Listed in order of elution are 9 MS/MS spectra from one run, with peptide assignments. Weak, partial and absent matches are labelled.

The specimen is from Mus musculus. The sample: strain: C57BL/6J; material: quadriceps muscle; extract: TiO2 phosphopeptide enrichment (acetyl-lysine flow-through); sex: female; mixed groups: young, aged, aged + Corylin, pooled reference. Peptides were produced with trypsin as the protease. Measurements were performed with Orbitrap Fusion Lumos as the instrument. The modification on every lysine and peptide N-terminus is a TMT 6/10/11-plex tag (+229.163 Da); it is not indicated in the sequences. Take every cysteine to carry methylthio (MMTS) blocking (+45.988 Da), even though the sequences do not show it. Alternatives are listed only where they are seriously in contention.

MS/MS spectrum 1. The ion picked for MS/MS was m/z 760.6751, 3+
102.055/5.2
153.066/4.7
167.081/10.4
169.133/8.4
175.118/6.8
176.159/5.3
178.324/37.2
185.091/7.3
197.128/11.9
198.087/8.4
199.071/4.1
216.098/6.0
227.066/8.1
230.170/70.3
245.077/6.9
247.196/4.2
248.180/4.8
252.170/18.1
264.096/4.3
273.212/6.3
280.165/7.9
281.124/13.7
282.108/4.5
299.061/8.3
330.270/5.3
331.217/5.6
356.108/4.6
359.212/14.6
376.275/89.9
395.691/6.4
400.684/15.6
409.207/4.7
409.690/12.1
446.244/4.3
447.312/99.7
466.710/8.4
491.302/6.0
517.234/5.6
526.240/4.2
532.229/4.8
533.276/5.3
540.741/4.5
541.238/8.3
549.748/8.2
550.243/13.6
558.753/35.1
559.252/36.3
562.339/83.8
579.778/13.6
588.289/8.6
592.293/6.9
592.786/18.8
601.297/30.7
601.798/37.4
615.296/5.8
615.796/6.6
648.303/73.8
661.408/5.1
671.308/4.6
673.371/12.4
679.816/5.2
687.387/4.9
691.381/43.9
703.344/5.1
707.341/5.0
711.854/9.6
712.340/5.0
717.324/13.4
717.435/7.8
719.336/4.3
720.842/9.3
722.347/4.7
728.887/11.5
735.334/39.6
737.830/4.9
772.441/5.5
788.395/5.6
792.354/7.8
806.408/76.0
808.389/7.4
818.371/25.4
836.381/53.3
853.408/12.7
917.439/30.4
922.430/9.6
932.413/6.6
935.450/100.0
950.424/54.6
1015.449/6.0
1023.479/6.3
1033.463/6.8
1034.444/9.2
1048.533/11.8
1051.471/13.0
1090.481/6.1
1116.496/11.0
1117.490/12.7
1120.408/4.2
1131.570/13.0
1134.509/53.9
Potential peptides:
* ESSDSTNTT[+79.9663]IEDEDAK | confident
Formula: C83[13C]8H149N20[15N]2O43P; Mass error: -2.7 ppm; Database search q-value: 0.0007; Observed mass: 2279.003 Da
Ions assigned: 102.055 [imm(E)], 198.087 [int. TN-H2O], 216.098 [int. TN], 227.066 [int. ED-H2O], 230.170 [cleaved tag], 245.077 [int. ED], 331.217 [a1], 359.212 [b1], 376.275 [y1], 446.244 [b2], 447.312 [y2], 533.276 [b3], 562.339 [y3], 648.303 [b4], 673.371 [y4-H2O], 691.381 [y4], 707.341 [a5], 717.324 [b5-H2O], 735.334 [b5], 788.395 [y5-H2O], 806.408 [y5], 808.389 [a6], 818.371 [b6-H2O], 836.381 [b6], 917.439 [y6-H2O], 922.430 [a7], 932.413 [b7-H2O], 935.450 [y6], 950.424 [b7], 1023.479 [a8], 1033.463 [b8-H2O], 1034.444 [b8-NH3], 1048.533 [y7], 1051.471 [b8], 1131.570 [y8-H3PO4], 1134.509 [b9-H3PO4]

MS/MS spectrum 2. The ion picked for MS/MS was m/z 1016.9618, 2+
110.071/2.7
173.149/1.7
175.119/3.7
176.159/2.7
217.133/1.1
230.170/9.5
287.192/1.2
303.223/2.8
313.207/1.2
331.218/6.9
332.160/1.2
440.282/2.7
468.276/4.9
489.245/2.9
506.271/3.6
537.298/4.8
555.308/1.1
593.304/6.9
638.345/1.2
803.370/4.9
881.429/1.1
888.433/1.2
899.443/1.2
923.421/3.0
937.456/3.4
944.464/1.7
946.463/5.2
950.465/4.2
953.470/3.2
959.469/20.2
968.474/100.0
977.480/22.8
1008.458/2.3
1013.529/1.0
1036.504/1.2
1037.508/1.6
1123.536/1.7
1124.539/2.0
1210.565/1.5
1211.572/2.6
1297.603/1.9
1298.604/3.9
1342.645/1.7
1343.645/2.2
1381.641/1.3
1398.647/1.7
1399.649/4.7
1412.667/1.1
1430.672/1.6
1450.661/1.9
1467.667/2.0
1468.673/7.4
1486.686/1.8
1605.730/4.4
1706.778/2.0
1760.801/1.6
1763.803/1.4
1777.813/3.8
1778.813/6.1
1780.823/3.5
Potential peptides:
* THS[+79.9663]TSSSIGSGESPFSR | probable
* THST[+79.9663]SSSIGSGESPFSR | unlikely
The doubt is over which residue is modified.
Formula: C78[13C]4H131N23[15N]O34P; Mass error: -0.6 ppm; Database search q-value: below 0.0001; Observed mass: 2031.909 Da
Ions assigned for the leading candidate: 110.071 [imm(H)], 175.119 [y1], 230.170 [cleaved tag], 303.223 [a1], 331.218 [b1], 332.160 [int. SPF], 440.282 [a2], 468.276 [b2], 489.245 [y4-NH3], 506.271 [y4], 537.298 [b3-H3PO4], 593.304 [y5], 638.345 [b4-H3PO4], 899.443 [b7-H3PO4], 923.421 [y9], 1036.504 [y10], 1123.536 [y11], 1124.539 [y11 iso1], 1210.565 [y12], 1297.603 [y13], 1342.645 [b12-H3PO4], 1343.645 [b12-H3PO4 iso1], 1398.647 [y14], 1467.667 [y15-H3PO4]

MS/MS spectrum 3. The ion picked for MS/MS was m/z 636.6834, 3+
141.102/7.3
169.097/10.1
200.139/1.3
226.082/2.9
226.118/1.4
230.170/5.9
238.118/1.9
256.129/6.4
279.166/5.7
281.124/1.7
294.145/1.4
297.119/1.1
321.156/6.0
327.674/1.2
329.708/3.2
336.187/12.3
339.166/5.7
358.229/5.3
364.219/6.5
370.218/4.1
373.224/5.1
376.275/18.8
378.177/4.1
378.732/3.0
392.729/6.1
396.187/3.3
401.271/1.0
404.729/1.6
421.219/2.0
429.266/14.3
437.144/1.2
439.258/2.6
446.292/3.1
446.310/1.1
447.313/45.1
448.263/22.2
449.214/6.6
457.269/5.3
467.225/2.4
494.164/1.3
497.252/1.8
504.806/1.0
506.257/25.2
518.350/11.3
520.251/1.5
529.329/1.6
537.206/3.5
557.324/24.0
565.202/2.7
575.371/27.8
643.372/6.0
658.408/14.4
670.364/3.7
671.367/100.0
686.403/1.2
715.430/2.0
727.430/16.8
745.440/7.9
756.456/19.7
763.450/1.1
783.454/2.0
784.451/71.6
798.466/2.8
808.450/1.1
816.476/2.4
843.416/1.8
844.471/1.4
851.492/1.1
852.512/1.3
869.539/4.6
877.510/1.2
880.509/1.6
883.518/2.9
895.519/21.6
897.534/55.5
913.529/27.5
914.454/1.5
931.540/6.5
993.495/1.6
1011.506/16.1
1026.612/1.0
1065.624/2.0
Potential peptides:
* GAAQNIIPAST[+79.9663]GAAK | probable
Formula: C74[13C]8H141N20[15N]2O27P; Mass error: +0.0 ppm; Observed mass: 1907.028 Da
Ions assigned: 141.102 [int. PA-CO], 169.097 [int. PA], 230.170 [cleaved tag], 238.118 [int. PAS-H2O], 256.129 [int. PAS], 329.708 [y5-H3PO4++], 358.229 [b2], 373.224 [y6-H3PO4++], 376.275 [y1], 401.271 [a3], 429.266 [b3], 437.144 [int. PAST[+79.9663]], 447.313 [y2], 449.214 [y7-NH3++], 457.269 [y8-H3PO4++], 494.164 [int. PAST[+79.9663]G], 497.252 [y8-H2O++], 506.257 [y8++], 518.350 [y3], 529.329 [a4], 557.324 [b4], 565.202 [int. PAST[+79.9663]GA], 575.371 [y4], 643.372 [a5], 658.408 [y5-H3PO4], 671.367 [b5], 745.440 [y6-H3PO4], 756.456 [a6], 784.451 [b6], 816.476 [y7-H3PO4], 843.416 [y6], 869.539 [a7], 880.509 [b7-NH3], 897.534 [b7], 913.529 [y8-H3PO4], 914.454 [y7], 993.495 [y8-H2O], 1011.506 [y8], 1026.612 [y9-H3PO4], 1065.624 [b9]

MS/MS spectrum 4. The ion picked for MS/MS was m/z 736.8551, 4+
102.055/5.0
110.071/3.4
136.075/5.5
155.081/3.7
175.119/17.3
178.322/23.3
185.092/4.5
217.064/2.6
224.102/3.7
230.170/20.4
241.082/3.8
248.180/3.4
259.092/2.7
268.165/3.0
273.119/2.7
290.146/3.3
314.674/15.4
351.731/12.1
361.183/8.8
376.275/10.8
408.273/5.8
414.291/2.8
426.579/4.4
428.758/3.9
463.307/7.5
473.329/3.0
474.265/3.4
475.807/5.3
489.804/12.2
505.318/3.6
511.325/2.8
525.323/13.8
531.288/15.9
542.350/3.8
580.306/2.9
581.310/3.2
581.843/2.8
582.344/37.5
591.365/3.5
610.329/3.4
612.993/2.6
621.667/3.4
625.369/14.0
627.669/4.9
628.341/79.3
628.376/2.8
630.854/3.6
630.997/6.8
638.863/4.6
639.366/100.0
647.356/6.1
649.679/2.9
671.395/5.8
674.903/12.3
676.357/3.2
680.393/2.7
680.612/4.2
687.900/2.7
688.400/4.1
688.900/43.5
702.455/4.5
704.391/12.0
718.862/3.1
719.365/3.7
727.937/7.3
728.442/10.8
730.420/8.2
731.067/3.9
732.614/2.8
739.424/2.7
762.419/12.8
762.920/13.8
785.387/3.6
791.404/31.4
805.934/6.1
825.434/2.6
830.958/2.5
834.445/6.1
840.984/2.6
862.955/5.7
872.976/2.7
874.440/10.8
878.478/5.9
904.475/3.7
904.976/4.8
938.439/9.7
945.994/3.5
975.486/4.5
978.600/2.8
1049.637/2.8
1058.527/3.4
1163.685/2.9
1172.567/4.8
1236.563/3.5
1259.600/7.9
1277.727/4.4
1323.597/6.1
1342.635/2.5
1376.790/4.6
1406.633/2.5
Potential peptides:
* KDLYANNVM[+15.9949]SGGT[+79.9663]TM[+15.9949]YPGIADR | possible
* KDLYANNVM[+15.9949]SGGTT[+79.9663]M[+15.9949]YPGIADR | unlikely
The doubt is over which residue is modified.
Observed mass: 2943.391 Da
Ions assigned for the leading candidate: 136.075 [imm(Y)], 155.081 [int. PG], 175.119 [y1], 230.170 [cleaved tag], 268.165 [int. PGI], 273.119 [y2-NH3], 290.146 [y2], 314.674 [y6++], 351.731 [b2++], 361.183 [y3], 408.273 [b3++], 474.265 [y4], 489.804 [b4++], 525.323 [b5++], 531.288 [y5], 582.344 [b6++], 610.329 [y6-H2O], 628.341 [y6], 630.854 [b7-NH3++], 639.366 [b7++], 680.393 [b8-NH3++], 688.900 [b8++], 702.455 [b2], 762.419 [b9++], 762.920 [b9++ iso1], 791.404 [y7], 805.934 [b10++], 825.434 [b11-H2O++], 834.445 [b11++], 862.955 [b12++], 874.440 [y8-CH4SO], 904.475 [b13-H3PO4++], 904.976 [b13-H3PO4++ iso1], 938.439 [y8], 975.486 [y9-CH4SO], 978.600 [b4], 1049.637 [b5], 1163.685 [b6], 1236.563 [y12-H3PO4], 1277.727 [b7], 1323.597 [y13-H3PO4], 1376.790 [b8]

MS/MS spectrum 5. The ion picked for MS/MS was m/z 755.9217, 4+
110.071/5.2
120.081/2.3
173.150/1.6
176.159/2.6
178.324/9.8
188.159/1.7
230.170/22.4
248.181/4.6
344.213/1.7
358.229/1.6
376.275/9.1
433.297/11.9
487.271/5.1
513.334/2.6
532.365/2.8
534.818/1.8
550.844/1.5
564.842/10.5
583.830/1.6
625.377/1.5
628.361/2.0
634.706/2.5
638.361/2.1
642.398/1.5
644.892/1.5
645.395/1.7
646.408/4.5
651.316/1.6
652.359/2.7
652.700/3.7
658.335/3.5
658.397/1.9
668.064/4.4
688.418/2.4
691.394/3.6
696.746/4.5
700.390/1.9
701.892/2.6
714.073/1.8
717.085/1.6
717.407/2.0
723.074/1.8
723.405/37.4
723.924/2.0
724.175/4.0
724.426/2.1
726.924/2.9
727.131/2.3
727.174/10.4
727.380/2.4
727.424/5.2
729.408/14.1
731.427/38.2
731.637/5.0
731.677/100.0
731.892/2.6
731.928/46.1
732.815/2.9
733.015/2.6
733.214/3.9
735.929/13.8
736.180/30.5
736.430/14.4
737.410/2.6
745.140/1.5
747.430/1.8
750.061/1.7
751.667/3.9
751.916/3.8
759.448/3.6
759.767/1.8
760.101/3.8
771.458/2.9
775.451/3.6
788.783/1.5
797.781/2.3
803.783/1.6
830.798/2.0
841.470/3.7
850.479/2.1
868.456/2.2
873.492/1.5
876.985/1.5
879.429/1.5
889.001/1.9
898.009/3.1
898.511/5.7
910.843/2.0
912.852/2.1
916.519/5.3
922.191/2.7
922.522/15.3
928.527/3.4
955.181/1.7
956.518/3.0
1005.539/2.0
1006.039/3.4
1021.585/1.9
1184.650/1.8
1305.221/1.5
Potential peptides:
* NGQEIKPSS[+79.9663]KYVFENVGK | possible
* NGQEIKPS[+79.9663]SKYVFENVGK | possible
The doubt is over which residue is modified.
Observed mass: 3019.658 Da
Ions assigned for the leading candidate: 120.081 [imm(F)], 230.170 [cleaved tag], 344.213 [b1], 376.275 [y1], 433.297 [y2], 532.365 [y3], 564.842 [b6++], 583.830 [y8-H2O++], 646.408 [y4], 658.335 [b4], 691.394 [b9-H3PO4++], 700.390 [b12+++], 731.427 [prec-H3PO4++++], 731.677 [prec-H3PO4++++ iso1], 731.928 [prec-H3PO4++++ iso2], 751.667 [prec-NH3++++], 751.916 [prec-NH3++++ iso1], 771.458 [y9++], 775.451 [y5], 898.009 [y12-H3PO4++], 898.511 [y12-H3PO4++ iso1], 922.522 [y6], 1021.585 [y7], 1184.650 [y8]

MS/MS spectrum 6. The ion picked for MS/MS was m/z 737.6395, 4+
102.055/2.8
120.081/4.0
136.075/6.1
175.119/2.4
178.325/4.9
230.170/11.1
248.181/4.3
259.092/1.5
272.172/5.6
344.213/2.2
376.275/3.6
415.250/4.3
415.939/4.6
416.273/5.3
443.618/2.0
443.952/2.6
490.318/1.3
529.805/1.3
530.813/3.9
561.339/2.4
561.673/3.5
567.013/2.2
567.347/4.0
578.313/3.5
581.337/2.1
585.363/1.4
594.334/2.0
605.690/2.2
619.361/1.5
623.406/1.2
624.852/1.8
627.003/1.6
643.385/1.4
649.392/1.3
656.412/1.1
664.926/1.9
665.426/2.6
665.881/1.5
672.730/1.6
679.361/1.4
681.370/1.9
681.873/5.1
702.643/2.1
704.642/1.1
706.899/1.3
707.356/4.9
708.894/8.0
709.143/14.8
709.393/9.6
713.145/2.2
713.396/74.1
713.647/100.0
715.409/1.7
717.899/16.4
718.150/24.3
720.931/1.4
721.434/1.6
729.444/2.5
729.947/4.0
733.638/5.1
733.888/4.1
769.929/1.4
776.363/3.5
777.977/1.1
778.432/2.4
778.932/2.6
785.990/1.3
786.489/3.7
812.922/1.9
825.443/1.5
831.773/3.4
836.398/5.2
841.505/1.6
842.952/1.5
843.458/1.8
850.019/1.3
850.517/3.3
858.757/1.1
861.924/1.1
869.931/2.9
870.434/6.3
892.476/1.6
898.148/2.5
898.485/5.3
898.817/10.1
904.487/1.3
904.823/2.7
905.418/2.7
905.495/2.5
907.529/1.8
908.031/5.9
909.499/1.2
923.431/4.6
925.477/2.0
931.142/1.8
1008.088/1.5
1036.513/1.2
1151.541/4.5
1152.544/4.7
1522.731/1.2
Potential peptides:
* NAYEESLDQLET[+79.9663]LKRENK | probable
Formula: C116[13C]12H211N29[15N]3O44P; Mass error: -0.7 ppm; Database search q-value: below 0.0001; Observed mass: 2946.529 Da
Ions assigned: 102.055 [imm(E)], 136.075 [imm(Y)], 230.170 [cleaved tag], 344.213 [b1], 376.275 [y1], 415.250 [b2], 415.939 [y6+++], 416.273 [y6+++ iso1], 490.318 [y2], 578.313 [b3], 619.361 [y3], 623.406 [y6++], 664.926 [y7-H3PO4++], 665.426 [y7-H3PO4++ iso1], 679.361 [a4], 707.356 [b4], 713.145 [prec-H3PO4++++], 729.444 [y8-H3PO4++], 729.947 [y8-H3PO4++ iso1], 778.432 [y8++], 778.932 [y8++ iso1], 785.990 [y9-H3PO4++], 836.398 [b5], 850.019 [y10-H3PO4++], 905.418 [b6-H2O], 907.529 [y11-H3PO4++], 923.431 [b6], 1036.513 [b7], 1151.541 [b8], 1152.544 [b8 iso1]

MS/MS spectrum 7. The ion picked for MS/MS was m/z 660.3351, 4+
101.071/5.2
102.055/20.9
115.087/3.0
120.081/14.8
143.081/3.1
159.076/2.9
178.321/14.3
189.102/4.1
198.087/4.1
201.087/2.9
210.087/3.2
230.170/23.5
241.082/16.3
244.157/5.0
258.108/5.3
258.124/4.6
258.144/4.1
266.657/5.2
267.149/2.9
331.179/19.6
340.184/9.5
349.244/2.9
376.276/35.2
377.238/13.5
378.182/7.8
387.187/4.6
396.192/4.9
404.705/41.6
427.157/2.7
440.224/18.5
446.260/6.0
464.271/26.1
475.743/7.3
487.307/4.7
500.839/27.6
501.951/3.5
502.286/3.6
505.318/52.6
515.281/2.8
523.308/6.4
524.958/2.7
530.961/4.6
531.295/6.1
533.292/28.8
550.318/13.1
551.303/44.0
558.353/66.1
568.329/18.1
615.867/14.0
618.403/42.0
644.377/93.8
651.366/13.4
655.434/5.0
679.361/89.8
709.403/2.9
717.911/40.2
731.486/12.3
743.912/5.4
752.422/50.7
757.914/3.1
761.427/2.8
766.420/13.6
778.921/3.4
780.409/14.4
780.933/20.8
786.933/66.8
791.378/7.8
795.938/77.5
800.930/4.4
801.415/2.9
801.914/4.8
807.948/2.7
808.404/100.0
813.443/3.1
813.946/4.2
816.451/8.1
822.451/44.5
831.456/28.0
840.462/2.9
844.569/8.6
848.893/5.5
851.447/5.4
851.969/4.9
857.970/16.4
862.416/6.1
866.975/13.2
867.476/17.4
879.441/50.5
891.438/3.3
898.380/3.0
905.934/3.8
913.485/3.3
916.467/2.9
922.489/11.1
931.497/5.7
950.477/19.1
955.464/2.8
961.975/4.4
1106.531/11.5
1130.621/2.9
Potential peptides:
* FSSQEAASS[+79.9663]FGDDRLLIEK | probable
* FSSQEAAS[+79.9663]SFGDDRLLIEK | unlikely
The doubt is over which residue is modified.
Formula: C107[13C]8H183N26[15N]2O40P; Mass error: +0.8 ppm; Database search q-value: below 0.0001; Observed mass: 2637.311 Da
Ions assigned for the leading candidate: 101.071 [imm(Q)], 102.055 [imm(E)], 115.087 [int. AA-CO], 120.081 [imm(F)], 143.081 [int. AA], 159.076 [int. AS], 201.087 [int. EA], 230.170 [cleaved tag], 244.157 [y2-H2O++], 258.108 [int. QE], 349.244 [a1], 376.276 [y1], 377.238 [b1], 446.260 [b2-H2O], 464.271 [b2], 487.307 [y2-H2O], 500.839 [y6++], 505.318 [y2], 523.308 [a3], 533.292 [b3-H2O], 551.303 [b3], 558.353 [y7++], 615.867 [y8++], 618.403 [y3], 644.377 [y9++], 651.366 [a4], 679.361 [b4], 709.403 [y10-NH3++], 717.911 [y10++], 731.486 [y4], 752.422 [y11-H3PO4++], 780.409 [a5], 791.378 [b5-NH3], 795.938 [y12-H3PO4++], 801.415 [y11++], 801.914 [y11++ iso1], 808.404 [b5], 831.456 [y13-H3PO4++], 844.569 [y5], 848.893 [b14-H3PO4++], 851.447 [a6], 862.416 [b6-NH3], 866.975 [y14-H3PO4++], 867.476 [y14-H3PO4++ iso1], 879.441 [b6], 922.489 [a7], 931.497 [y15-H3PO4++], 950.477 [b7], 961.975 [b16-H3PO4++], 1106.531 [b9-H3PO4]

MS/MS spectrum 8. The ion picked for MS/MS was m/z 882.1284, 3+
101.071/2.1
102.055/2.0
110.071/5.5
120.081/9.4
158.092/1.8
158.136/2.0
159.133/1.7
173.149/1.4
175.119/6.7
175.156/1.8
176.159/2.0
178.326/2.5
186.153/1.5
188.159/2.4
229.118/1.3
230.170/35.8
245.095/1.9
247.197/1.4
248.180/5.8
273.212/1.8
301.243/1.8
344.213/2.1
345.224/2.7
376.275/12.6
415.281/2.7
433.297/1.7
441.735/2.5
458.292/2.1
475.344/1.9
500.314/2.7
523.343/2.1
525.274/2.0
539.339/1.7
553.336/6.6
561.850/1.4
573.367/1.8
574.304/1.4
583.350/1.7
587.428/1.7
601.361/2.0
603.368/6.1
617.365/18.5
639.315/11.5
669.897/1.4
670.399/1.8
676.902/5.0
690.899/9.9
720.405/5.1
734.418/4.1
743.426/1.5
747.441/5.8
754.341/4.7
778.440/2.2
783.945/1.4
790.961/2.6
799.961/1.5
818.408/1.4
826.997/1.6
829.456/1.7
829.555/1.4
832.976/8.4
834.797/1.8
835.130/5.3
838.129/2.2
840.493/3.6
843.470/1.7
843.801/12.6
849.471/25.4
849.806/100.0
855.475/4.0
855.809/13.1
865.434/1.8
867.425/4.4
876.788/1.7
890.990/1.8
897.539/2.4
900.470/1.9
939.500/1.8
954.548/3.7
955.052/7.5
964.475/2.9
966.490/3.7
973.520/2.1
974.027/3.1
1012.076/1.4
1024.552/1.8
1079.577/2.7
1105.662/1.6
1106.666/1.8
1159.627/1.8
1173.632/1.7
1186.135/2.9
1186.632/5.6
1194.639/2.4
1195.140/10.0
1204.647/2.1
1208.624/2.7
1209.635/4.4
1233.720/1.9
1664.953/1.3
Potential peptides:
* NRTPS[+79.9663]DVKELVLDNCK | probable
* NRT[+79.9663]PSDVKELVLDNCK | unlikely
The doubt is over which residue is modified.
Formula: C101[13C]12H194N26[15N]3O36PS2; Mass error: -3.8 ppm; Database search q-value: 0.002; Observed mass: 2643.363 Da
Ions assigned for the leading candidate: 102.055 [imm(E)], 230.170 [cleaved tag], 344.213 [b1], 376.275 [y1], 441.735 [b6-H3PO4++], 500.314 [b2], 525.274 [y2], 573.367 [a3], 583.350 [b3-H2O], 601.361 [b3], 639.315 [y3], 669.897 [b8-H3PO4++], 670.399 [b8-H3PO4++ iso1], 734.418 [b9-H3PO4++], 754.341 [y4], 790.961 [b10-H3PO4++], 832.976 [y10++], 840.493 [b11-H3PO4++], 849.471 [prec-H3PO4+++], 867.425 [y5], 954.548 [b13-H3PO4++], 955.052 [b13-H3PO4++ iso1], 966.490 [y6], 973.520 [y13-H3PO4++], 974.027 [y13-H3PO4++ iso1], 1079.577 [y7], 1208.624 [y8], 1664.953 [y10]

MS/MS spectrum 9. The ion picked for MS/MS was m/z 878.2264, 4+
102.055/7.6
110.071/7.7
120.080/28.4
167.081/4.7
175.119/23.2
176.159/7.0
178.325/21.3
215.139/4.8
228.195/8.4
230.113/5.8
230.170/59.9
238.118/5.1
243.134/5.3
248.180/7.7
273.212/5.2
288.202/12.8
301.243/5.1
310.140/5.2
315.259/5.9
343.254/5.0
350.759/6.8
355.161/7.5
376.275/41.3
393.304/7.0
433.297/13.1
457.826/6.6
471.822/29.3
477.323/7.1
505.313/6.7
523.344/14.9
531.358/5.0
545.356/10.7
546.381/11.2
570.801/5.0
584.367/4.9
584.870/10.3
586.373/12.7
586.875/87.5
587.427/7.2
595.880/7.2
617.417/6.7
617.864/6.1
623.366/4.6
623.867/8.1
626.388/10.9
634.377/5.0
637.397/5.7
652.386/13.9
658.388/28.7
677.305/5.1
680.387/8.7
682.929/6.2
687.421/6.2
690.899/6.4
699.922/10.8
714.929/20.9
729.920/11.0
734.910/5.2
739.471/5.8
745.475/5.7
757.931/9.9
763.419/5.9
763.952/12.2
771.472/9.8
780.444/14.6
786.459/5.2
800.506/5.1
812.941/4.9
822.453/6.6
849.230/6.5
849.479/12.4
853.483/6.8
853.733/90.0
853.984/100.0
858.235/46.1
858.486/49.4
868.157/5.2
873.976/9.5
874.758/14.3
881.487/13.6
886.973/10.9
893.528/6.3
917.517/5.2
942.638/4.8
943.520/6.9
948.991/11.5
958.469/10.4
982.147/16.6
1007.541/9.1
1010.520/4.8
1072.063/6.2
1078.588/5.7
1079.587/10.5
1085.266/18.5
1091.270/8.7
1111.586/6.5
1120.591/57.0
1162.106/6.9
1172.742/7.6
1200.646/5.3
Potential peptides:
* IKIEFT[+79.9663]PEQIEEFKEAFLLFDR | confident
Formula: C154[13C]12H257N31[15N]3O46P; Mass error: -2.9 ppm; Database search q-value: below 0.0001; Observed mass: 3508.876 Da
Ions assigned: 102.055 [imm(E)], 120.080 [imm(F)], 175.119 [y1], 230.170 [cleaved tag], 315.259 [a1], 343.254 [b1], 350.759 [b2++], 355.161 [int. PEQ], 471.822 [b4++], 545.356 [b5++], 586.875 [b6-H3PO4++], 634.377 [int. EFK], 699.922 [b8-H3PO4++], 757.931 [y10++], 763.419 [int. EEFK], 763.952 [b9-H3PO4++], 812.941 [b9++], 822.453 [y11++], 853.733 [prec-H3PO4++++], 853.984 [prec-H3PO4++++ iso1], 873.976 [prec-NH3++++], 881.487 [y7], 886.973 [y12++], 942.638 [b4], 943.520 [y13++], 1007.541 [y14++], 1010.520 [y8], 1072.063 [b13++], 1111.586 [y16-H2O++], 1120.591 [y16++], 1162.106 [y17-H3PO4++], 1172.742 [b6-H3PO4]